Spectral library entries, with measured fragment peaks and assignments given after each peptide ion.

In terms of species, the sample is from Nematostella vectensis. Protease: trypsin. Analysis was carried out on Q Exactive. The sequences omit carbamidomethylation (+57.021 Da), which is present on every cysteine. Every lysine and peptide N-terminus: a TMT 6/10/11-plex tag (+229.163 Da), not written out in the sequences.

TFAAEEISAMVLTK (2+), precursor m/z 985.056
102.055(101) imm. E
120.081(111) imm. F
123.117(97)
136.075(149)
140.081(127)
175.119(143)
176.159(225)
188.159(107)
200.091(177)
202.107(166)
227.102(144)
229.118(172)
230.169(999) whole tag
231.097(81)
245.077(126)
290.116(83) internal-SAM
296.123(91)
298.139(216)
303.222(113) a1
313.174(265)
331.217(232) b1
358.159(312)
376.274(551) y1
425.167(83)
428.203(161)
450.291(92) a2
477.323(430) y2
478.285(301) b2
521.327(95) a3
528.245(97)
549.322(262) b3
557.245(174)
566.802(82)
590.407(228) y3
620.358(130) b4
658.360(106)
661.015(86)
689.473(138) y4
749.403(239) b5
786.421(95)
820.508(111) y5
823.445(88)
850.451(95) a6
878.441(429) b6
891.551(89) y6
976.549(229) p-NH3^2
978.585(122) y7
991.521(95) b7
1014.529(154)
1078.560(89) b8
1085.564(316)
1111.548(221)
1131.580(96) b9-H2O
1149.591(88) b9
1198.644(172)
1280.636(82) b10
1281.635(169)
1380.705(184)
1421.794(116)
1493.780(113)
1639.891(103)
1730.117(98)
1811.985(95)
1812.980(300)
How sure: very strong

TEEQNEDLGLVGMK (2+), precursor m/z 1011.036
100.103(43)
138.055(35)
140.047(131)
158.136(62)
168.065(34)
175.119(28)
176.159(268)
188.159(97)
204.086(37)
229.166(34)
230.170(999) whole tag
248.181(41)
287.191(43)
303.222(80) a1
307.105(40)
331.217(227) b1
376.275(557) y1
407.208(38)
432.265(99) a2
460.259(330) b2
506.277(31)
507.315(195) y2
538.238(29)
561.307(135) a3
564.336(936) y3
589.302(370) b3
606.328(52)
663.405(413) y4
676.382(34)
689.365(89) a4
717.360(229) b4
734.388(39)
776.488(122) y5
803.404(46) a5
831.404(171) b5
833.509(375) y6
932.454(85) a6
946.594(516) y7
960.445(198) b6
989.020(50)
1057.461(53) b7-H2O
1061.619(167) y8
1075.472(785) b7
1188.555(226) b8
1190.664(83) y9
1227.564(32) b9-H2O
1245.577(397) b9
1304.705(133) y10
1330.665(82) a10
1340.649(29) b10-H2O
1358.662(327) b10
1415.737(49) y11-NH3
1429.744(30)
1432.759(57) y11
1457.730(285) b11
1514.754(109) b12
1561.805(80) y12
1645.786(78) b13
1690.843(61) y13
1791.893(67)
1845.917(122)
1862.929(136)
1863.929(513)
2003.047(308)
How sure: very strong